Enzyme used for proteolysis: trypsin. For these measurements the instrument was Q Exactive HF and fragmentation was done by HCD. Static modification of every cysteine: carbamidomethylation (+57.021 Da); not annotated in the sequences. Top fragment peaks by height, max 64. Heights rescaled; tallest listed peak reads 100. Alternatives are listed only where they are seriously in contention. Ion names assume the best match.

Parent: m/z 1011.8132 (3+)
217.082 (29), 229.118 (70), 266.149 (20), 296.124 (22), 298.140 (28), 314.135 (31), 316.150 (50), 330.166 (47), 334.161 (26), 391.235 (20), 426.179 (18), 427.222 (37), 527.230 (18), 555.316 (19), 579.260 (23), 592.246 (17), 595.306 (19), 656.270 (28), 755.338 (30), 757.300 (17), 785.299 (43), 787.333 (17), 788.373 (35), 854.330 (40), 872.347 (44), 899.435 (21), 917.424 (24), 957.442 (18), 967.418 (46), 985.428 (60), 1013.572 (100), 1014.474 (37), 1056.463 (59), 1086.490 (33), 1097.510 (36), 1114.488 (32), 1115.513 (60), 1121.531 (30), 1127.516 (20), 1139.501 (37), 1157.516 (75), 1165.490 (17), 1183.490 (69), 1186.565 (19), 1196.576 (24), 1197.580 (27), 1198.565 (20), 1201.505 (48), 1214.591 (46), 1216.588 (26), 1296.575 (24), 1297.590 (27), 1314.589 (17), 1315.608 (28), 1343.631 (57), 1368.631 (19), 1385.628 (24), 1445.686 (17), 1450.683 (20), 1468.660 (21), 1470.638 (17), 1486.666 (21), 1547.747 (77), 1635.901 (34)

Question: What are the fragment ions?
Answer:
- y3, 334.161
- y10, 1121.531
- y13, 1450.683
- y14, 1547.747
- b2, 229.118
- b3, 330.166
- b4, 427.222
- b6, 595.306
- b7, 755.338
- b9, 985.428
- b11, 1201.505
- b12, 1314.589
- b13, 1385.628
- b14, 1486.666
- y3-H2O, 316.150
- y25-H2O^2, 1343.631
- b9-H2O, 967.418
- b11-H2O, 1183.490
- b12-H2O, 1296.575
- b14-H2O, 1468.660
- b21-NH3^2, 1127.516
- internal-DT, 217.082
- internal-PPA, 266.149
- internal-DTP-H2O, 296.124
- internal-DTP, 314.135
- internal-PPAC, 426.179
- internal-PPACT, 527.230
- internal-PSEIK, 555.316
- internal-PPACTE, 656.270

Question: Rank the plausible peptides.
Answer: IDTPPACTEESIATPSEIKTENDTVESV (99%)

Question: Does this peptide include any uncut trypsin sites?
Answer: The enzyme failed to cut after K19, giving a count of 1.

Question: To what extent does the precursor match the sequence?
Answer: Computed m/z 1011.8079, giving +5.2 ppm error.

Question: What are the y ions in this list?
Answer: y3, y10, y13 and y14.

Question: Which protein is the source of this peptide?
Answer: Pre-mRNA cleavage complex 2 protein Pcf11 (PCF11, O94913), residues 1528 to 1555.